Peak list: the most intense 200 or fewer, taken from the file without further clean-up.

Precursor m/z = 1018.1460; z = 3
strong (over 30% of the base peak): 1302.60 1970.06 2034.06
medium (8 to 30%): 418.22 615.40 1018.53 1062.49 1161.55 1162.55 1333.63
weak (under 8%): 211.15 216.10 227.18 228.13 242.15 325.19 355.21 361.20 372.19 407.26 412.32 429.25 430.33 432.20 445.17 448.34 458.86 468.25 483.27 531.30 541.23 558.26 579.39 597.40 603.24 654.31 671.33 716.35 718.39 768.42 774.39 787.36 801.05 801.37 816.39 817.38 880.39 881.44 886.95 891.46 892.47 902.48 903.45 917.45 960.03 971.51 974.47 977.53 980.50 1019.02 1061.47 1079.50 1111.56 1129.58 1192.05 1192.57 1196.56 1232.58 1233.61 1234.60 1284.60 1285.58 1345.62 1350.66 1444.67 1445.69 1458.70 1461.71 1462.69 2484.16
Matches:
* SQSFDPFADLGNLGSTLPGSSSASFSGSGFK | about even
Neutral mass: 3051.416 Da
Explained peaks:
y8: 816.39
y10: 974.47
y14: 1302.60
b2: 216.10
b8: 880.39
y14-H2O: 1284.60
y14-NH3: 1285.58

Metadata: Sample origin: Danio rerio. The sample: material: regenerating mandible tissue. Digestion of the proteins employed trypsin. The peptides were measured on Q Exactive HF. Processing: isotope clusters collapsed and converted to charge 1; other peaks left as measured.